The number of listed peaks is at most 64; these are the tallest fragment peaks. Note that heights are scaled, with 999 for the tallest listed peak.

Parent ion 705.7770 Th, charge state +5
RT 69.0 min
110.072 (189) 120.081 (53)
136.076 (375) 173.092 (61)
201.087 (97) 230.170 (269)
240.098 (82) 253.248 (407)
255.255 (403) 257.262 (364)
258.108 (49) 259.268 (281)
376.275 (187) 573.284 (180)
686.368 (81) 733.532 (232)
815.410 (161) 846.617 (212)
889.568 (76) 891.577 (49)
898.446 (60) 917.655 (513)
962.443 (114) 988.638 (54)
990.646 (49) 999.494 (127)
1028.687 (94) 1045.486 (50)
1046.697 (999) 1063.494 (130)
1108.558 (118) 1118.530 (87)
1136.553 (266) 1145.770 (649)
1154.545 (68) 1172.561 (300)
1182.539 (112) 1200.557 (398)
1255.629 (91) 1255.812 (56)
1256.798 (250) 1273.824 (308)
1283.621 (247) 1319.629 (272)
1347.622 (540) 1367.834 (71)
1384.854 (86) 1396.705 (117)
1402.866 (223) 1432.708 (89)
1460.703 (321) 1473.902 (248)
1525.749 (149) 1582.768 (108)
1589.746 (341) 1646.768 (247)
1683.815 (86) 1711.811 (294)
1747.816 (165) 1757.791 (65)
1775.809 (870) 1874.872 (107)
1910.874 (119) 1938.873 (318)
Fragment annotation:
* 376.275 = y(1)
* 733.532 = y(2)
* 846.617 = y(3)
* 917.655 = y(4)
* 1046.697 = y(5)
* 1145.770 = y(6)
* 1273.824 = y(7)
* 1402.866 = y(8)
* 1473.902 = y(9)
* 573.284 = b(3)
* 686.368 = b(4)
* 815.410 = b(5)
* 962.443 = b(6)
* 1063.494 = b(7)
* 1200.557 = b(8)
* 1347.622 = b(9)
* 1460.703 = b(10)
* 1589.746 = b(11)
* 1646.768 = b(12)
* 1775.809 = b(13)
* 1938.873 = b(14)
* 1028.687 = y(5)-H2O
* 1255.812 = y(7)-H2O
* 1256.798 = y(7)-NH3
* 1384.854 = y(8)-H2O
* 898.446 = b(6)-CH4SO
* 999.494 = b(7)-CH4SO
* 1045.486 = b(7)-H2O
* 1136.553 = b(8)-CH4SO
* 1182.539 = b(8)-H2O
* 1283.621 = b(9)-CH4SO
* 1396.705 = b(10)-CH4SO
* 1525.749 = b(11)-CH4SO
* 1582.768 = b(12)-CH4SO
* 1711.811 = b(13)-CH4SO
* 1757.791 = b(13)-H2O
* 1874.872 = b(14)-CH4SO
* 1172.561 = a(8)
* 1319.629 = a(9)
* 1432.708 = a(10)
* 1747.816 = a(13)
* 1910.874 = a(14)
* 173.092 = AE-CO internal
* 201.087 = AE internal
* 240.098 = EQ-H2O internal
* 258.108 = EQ internal
* 110.072 = H immonium
* 120.081 = F immonium
* 136.076 = Y immonium
* 230.170 = cleaved tag
Candidates, best first:
1. (tmt)-NNDLEM(ox)THFIEGEYLAEQVEAIK(tmt)K(tmt) (very high)
Modifications: a TMT 6/10/11-plex tag on the N-terminus, oxidation on M6, a TMT 6/10/11-plex tag on K23 and a TMT 6/10/11-plex tag on K24; Error: +0.3 ppm; Backbone bonds with an ion: 21 of 23; Measured neutral mass: 3523.849 Da; Order not fixed by the main ion series: N1-D3

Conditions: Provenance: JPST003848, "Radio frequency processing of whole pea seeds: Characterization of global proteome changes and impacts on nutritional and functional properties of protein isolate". Species: Lathyrus oleraceus subsp. oleraceus. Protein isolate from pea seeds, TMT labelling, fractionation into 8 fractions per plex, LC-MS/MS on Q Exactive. Experimental condition: material: seed protein isolate. Digestion enzyme: trypsin. Instrument of acquisition: Q Exactive.